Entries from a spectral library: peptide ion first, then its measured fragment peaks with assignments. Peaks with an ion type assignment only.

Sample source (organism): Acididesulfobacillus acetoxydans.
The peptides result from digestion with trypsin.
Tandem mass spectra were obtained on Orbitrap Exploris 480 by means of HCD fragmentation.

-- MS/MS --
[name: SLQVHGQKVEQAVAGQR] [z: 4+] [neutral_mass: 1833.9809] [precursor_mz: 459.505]
101.072,15 [immonium Q]
102.055,11 [immonium E]
110.072,14 [immonium H]
129.066,8 [internal AG]
173.129,96 [a2]
175.120,25 [y1]
201.125,23 [b2]
360.200,32 [y3]
431.238,100 [y4]
469.921,9 [y13³⁺]
470.254,12 [y9-H2O²⁺]
530.309,29 [y5]
601.344,23 [y6]
635.845,11 [y12²⁺]
644.835,5 [b12-NH3²⁺]
653.347,7 [b12²⁺]
704.374,13 [y13²⁺]
858.445,9 [y8]
Confidence: near certain, 99%

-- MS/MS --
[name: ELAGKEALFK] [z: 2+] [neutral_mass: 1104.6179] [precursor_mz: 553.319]
102.055,6 [a1]
120.081,29 [immonium F]
129.066,3 [internal AG]
129.103,51 [y1-H2O]
130.087,21 [y1-NH3]
147.113,43 [y1]
157.135,4 [internal LA-CO]
185.130,3 [internal LA]
186.125,9 [internal GK]
215.140,100 [a2]
225.124,10 [b2-H2O]
243.135,28 [b2]
257.162,4 [internal AGK]
276.171,4 [y2-H2O]
294.183,31 [y2]
296.162,5 [b3-H2O]
314.173,7 [b3]
386.207,5 [internal AGKE]
396.737,13 [y7²⁺]
407.267,6 [y3]
432.255,54 [y8²⁺]
442.270,3 [internal KEAL]
478.306,12 [y4]
481.279,3 [b5-H2O]
488.797,23 [y9²⁺]
499.290,11 [b5]
544.313,97 [precursor-H2O²⁺]
589.335,6 [y5-H2O]
607.348,22 [y5]
610.323,7 [b6-H2O]
628.333,5 [b6]
681.360,10 [b7-H2O]
699.374,7 [b7]
735.438,10 [y6]
792.466,50 [y7]
794.443,13 [b8-H2O]
812.460,8 [b8]
845.495,3 [y8-H2O]
863.503,92 [y8]
941.514,4 [b9-H2O]
959.519,5 [b9]
976.582,3 [y9]
Confidence: near certain, 99%

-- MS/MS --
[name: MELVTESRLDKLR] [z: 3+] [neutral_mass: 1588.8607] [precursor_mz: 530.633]
102.056,3 [immonium E]
104.053,28 [immonium M]
173.131,3 [internal VT-CO]
175.120,12 [y1]
185.166,6 [internal LV-CO]
201.126,3 [internal VT]
203.105,5 [internal TE-CO]
213.163,3 [internal LV]
215.142,3 [internal EL-CO]
231.100,5 [internal TE]
233.097,29 [a2]
243.137,3 [internal EL]
261.092,34 [b2]
374.178,8 [b3]
416.302,13 [y3]
444.275,10 [y7²⁺]
508.799,6 [y8²⁺]
559.322,46 [y9²⁺]
608.857,53 [y10²⁺]
656.401,3 [y11-H2O²⁺]
665.401,100 [y11²⁺]
720.910,7 [y12-H2O²⁺]
729.921,58 [y12²⁺]
1100.616,3 [y9-NH3]
Confidence: near certain, 99%

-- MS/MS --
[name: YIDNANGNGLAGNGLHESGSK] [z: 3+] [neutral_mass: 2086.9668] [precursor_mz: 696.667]
129.103,5 [y1-H2O]
136.076,78 [immonium Y]
147.113,4 [y1]
172.073,3 [internal NG]
186.089,3 [internal NA]
230.078,12 [internal DN]
249.161,100 [a2]
277.156,23 [b2]
291.168,4 [y3]
301.115,8 [internal DNA]
378.200,16 [y4]
392.184,9 [b3]
464.733,3 [y9²⁺]
493.244,7 [y10²⁺]
507.243,13 [y5]
528.760,13 [y11²⁺]
577.262,6 [b5]
585.302,4 [y12²⁺]
613.813,10 [y13²⁺]
644.304,20 [y6]
670.836,3 [y14²⁺]
671.332,3 [y14²⁺ M+1]
690.834,5 [y15-NH3²⁺]
699.343,13 [y15²⁺]
747.849,6 [y16-NH3²⁺]
756.367,19 [y16²⁺]
783.373,5 [y17-NH3²⁺]
791.881,9 [y17²⁺]
814.412,13 [y8]
840.395,4 [y18-NH3²⁺]
840.895,5 [y18-NH3²⁺ M+1]
848.908,5 [y18²⁺]
849.412,7 [y18²⁺ M+1]
897.422,5 [y19-H2O²⁺]
897.912,19 [y19-NH3²⁺]
902.375,4 [b9-NH3]
906.422,28 [y19²⁺]
919.397,4 [b9]
928.448,9 [y9]
954.455,3 [y20-NH3²⁺]
967.465,3 [y10-H2O]
968.456,5 [y10-NH3]
985.476,39 [y10]
1038.495,3 [y11-H2O]
1039.487,5 [y11-NH3]
1056.514,41 [y11]
1169.603,6 [y12]
1226.622,12 [y13]
1397.686,6 [y15]
Confidence: near certain, 99%

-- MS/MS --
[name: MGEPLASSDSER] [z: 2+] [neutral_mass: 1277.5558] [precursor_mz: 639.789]
102.056,23 [immonium E]
104.054,21 [immonium M]
175.120,33 [y1]
189.070,35 [b2]
282.184,19 [internal PLA]
318.113,30 [b3]
481.235,94 [y9²⁺]
680.285,65 [y6]
751.323,100 [y7]
864.416,48 [y8]
961.460,91 [y9]
Confidence: near certain, 99%